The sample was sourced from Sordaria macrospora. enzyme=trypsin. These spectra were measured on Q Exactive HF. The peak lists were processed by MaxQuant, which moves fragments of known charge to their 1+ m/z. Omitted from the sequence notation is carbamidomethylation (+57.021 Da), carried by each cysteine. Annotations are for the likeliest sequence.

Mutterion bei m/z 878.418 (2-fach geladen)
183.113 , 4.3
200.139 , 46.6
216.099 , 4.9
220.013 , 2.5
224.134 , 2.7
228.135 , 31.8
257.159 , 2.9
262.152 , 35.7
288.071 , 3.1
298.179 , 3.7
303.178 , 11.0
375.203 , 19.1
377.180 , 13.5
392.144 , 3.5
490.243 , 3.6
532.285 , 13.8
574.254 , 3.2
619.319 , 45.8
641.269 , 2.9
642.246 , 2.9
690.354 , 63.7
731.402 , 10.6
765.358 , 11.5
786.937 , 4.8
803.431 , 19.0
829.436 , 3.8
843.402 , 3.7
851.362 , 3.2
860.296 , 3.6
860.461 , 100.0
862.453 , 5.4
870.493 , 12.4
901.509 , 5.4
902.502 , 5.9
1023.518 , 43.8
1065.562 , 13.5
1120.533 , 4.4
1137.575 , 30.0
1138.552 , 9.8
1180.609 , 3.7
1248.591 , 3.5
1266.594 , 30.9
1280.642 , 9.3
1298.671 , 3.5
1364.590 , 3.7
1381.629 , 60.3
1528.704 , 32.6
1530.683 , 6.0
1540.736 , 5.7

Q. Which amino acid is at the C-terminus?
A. Arginine, i.e. R.

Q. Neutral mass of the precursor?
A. It is 1754.821 Da, since (m/z − 1.00728) × 2 gives that value.

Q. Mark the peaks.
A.
200.14: a2
228.14: b2
303.18: y2
375.20: b3
392.14: int(FDE)
532.29: y4
619.32: y5
690.35: y6
803.43: y7
860.46: y8
1023.52: y9
1120.53: y10-NH3
1137.58: y10
1248.59: y11-H2O
1381.63: y12
1528.70: y13

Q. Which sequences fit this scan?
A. NLFDENYGLASTQQR - 99%

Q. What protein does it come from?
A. NAD-specific glutamate dehydrogenase (SMACR_01896, A0A8S8ZTD9), residues 611 to 625.

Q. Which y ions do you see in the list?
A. y2, y4, y5, y6, y7, y8, y9, y10, y12 and y13.

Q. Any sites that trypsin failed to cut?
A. No, none.